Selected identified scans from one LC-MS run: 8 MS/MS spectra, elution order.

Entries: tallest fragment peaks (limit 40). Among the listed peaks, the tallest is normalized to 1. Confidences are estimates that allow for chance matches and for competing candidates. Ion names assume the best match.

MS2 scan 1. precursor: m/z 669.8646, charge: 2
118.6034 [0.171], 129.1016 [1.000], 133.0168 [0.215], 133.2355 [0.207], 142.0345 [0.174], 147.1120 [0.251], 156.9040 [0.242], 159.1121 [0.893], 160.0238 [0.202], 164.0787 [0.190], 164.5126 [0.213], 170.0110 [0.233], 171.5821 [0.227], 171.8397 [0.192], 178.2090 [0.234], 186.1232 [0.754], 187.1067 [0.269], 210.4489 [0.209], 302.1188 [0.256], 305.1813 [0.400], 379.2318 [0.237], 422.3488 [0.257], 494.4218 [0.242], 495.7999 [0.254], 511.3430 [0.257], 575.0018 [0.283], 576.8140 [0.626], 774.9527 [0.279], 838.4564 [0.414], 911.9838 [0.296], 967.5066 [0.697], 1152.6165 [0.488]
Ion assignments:
147.1120,y1
305.1813,y3
838.4564,y7
967.5066,y8
1152.6165,y10
576.8140,y10++
187.1067,b2
129.1016,y1-H2O
159.1121,a2
Candidates, best first:
1. SVGKEIEYKGTK - good

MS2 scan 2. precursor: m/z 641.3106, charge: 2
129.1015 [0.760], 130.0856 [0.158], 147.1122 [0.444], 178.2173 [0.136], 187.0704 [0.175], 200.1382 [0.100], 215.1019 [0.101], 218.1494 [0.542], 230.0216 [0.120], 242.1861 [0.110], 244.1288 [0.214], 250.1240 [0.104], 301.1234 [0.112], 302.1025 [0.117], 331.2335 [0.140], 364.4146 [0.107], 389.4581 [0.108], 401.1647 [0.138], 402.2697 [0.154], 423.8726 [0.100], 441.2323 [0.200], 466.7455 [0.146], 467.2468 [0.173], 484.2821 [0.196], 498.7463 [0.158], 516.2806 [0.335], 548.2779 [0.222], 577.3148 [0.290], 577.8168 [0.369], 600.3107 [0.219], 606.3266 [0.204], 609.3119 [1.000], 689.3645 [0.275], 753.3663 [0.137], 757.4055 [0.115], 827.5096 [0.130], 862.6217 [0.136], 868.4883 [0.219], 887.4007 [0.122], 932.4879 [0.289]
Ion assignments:
147.1122,y1
218.1494,y2
331.2335,y3
402.2697,y4
606.3266,y6
753.3663,y7
441.2323,y8++
498.7463,y9++
548.2779,y10++
187.0704,b2
401.1647,b4
129.1015,y1-H2O
130.0856,y1-NH3
200.1382,y2-H2O
689.3645,y7-CH4SO
932.4879,y9-CH4SO
466.7455,y9-CH4SO++
516.2806,y10-CH4SO++
609.3119,prec-CH4SO++
467.2468,y9-CH4SO++ 13C
Candidates, best first:
1. ADVDKM[+15.9949]GM[+15.9949]ALAK - firm

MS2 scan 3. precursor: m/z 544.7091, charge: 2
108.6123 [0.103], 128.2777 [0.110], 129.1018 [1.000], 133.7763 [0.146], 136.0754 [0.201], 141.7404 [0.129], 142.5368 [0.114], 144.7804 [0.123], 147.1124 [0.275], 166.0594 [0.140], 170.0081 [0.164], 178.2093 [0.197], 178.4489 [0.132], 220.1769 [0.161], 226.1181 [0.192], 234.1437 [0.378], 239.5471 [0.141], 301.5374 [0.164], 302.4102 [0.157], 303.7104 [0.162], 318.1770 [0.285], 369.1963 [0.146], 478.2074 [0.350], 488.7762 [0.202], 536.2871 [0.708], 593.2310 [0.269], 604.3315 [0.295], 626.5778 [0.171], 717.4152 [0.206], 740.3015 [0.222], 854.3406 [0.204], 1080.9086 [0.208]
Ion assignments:
147.1124,y1
318.1770,y3
478.2074,y4
593.2310,y5
740.3015,y6
854.3406,y7
129.1018,y1-H2O
Candidates, best first:
1. M[+15.9949]SNFDC[+57.0215]GNK - firm

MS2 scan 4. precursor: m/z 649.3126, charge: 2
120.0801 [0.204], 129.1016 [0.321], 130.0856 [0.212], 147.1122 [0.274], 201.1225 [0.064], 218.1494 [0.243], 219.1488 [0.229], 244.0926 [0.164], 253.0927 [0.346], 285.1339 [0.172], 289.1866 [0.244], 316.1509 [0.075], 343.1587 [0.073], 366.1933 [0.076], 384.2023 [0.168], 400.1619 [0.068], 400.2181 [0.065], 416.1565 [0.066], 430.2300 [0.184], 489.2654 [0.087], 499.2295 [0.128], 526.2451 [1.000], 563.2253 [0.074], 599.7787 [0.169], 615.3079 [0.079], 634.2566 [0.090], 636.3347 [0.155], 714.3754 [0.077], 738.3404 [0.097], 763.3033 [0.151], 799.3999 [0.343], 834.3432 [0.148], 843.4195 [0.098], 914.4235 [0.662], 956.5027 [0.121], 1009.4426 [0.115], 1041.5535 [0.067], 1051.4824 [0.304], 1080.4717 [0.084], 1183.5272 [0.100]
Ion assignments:
147.1122,y1
218.1494,y2
289.1866,y3
489.2654,y5
636.3347,y6
799.3999,y7
914.4235,y8
1051.4824,y9
526.2451,y9++
599.7787,y10++
384.2023,b3
499.2295,b4
1009.4426,b8
1080.4717,b9
129.1016,y1-H2O
130.0856,y1-NH3
201.1225,y2-NH3
400.2181,y4-H2O
366.1933,b3-H2O
219.1488,a2
253.0927,int HD
285.1339,int FH
400.1619,int FHD
416.1565,int HDY
563.2253,int FHDY
120.0801,Imm-F
Candidates, best first:
1. VFHDYFAEAAK - firm
Likely co-fragmented peptide: AGDVLEVGQPEGK (2+), giving b3 244.0926, b4 343.1587, y4 430.2300, y6 615.3079, y7 714.3754, y8 843.4195, y9 956.5027

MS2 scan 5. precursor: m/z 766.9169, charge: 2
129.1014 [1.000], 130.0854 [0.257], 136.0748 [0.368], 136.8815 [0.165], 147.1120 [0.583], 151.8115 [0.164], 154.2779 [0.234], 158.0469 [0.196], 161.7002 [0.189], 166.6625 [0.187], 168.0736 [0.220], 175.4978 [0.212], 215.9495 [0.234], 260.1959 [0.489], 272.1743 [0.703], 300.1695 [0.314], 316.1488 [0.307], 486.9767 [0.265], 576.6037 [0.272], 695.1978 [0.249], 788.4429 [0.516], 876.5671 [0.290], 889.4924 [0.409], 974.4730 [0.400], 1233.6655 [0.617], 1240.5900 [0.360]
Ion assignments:
147.1120,y1
260.1959,y2
788.4429,y7
889.4924,y8
1233.6655,y11
300.1695,b2
129.1014,y1-H2O
130.0854,y1-NH3
272.1743,a2
Candidates, best first:
1. WLSEKTTLAQDIK - good

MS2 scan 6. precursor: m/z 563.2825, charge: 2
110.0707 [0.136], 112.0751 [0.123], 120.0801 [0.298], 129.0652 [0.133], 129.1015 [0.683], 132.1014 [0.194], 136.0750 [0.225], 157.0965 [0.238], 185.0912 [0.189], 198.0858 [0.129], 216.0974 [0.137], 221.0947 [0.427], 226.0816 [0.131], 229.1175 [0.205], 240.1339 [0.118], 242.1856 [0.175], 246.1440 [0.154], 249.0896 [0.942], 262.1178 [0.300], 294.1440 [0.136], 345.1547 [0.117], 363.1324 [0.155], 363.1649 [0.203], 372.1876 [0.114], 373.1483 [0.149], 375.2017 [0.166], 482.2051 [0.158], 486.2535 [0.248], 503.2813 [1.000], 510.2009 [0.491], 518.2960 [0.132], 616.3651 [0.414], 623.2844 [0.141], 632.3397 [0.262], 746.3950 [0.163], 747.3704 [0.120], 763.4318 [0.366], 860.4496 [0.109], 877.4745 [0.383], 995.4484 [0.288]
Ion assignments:
132.1014,y1
246.1440,y2
503.2813,y4
616.3651,y5
763.4318,y6
877.4745,y7
249.0896,b2
363.1324,b3
510.2009,b4
623.2844,b5
229.1175,y2-NH3
486.2535,y4-NH3
860.4496,y7-NH3
185.0912,b2-CH4SO
221.0947,a2
482.2051,a4
198.0858,int TN-H2O
216.0974,int TN
242.1856,int IK
262.1178,int NF
345.1547,int TNF-H2O
363.1649,int TNF
372.1876,int KEN
375.2017,int NFI
518.2960,int FIKE
120.0801,Imm-F
Candidates, best first:
1. M[+15.9949]TNFIKENL - firm

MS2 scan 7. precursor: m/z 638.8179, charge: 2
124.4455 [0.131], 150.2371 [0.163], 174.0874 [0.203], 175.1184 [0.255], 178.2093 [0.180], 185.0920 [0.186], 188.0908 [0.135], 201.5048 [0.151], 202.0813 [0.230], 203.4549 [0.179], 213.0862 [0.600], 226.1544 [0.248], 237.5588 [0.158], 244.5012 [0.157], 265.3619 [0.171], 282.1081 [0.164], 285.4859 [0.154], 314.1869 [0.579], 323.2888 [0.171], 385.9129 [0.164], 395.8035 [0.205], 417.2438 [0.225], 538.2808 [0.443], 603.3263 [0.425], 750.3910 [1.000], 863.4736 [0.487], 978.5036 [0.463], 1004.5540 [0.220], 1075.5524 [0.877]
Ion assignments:
175.1184,y1
417.2438,y3
603.3263,y4
750.3910,y5
863.4736,y6
978.5036,y7
1075.5524,y8
538.2808,y8++
202.0813,b2
282.1081,b3-NH3
174.0874,a2
185.0920,int PD-CO
213.0862,int PD
Candidates, best first:
1. SNPDIFWIER - firm

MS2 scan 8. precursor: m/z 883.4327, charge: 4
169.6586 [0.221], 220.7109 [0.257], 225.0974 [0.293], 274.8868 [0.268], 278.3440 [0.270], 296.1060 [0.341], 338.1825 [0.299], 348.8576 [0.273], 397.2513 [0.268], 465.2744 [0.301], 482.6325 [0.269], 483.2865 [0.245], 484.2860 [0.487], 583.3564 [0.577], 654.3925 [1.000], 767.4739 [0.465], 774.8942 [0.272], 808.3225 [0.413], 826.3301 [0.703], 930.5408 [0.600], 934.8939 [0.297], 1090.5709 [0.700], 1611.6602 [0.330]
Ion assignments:
397.2513,y3
484.2860,y4
583.3564,y5
654.3925,y6
767.4739,y7
930.5408,y8
1090.5709,y9
826.3301,b7
808.3225,b7-H2O
225.0974,int HS
338.1825,int SHI
Candidates, best first:
1. TEENHSQPDLSEDQKELLSFLC[+57.0215]YLAVSHIK - good

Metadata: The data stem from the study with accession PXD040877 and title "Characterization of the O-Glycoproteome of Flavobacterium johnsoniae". Taxonomy: Flavobacterium johnsoniae UW101. Sample conditions: strain: UW101; extract: SDS-PAGE gel bands, trypsin digest. The proteins underwent trypsin digestion. The data come from Orbitrap Fusion Lumos.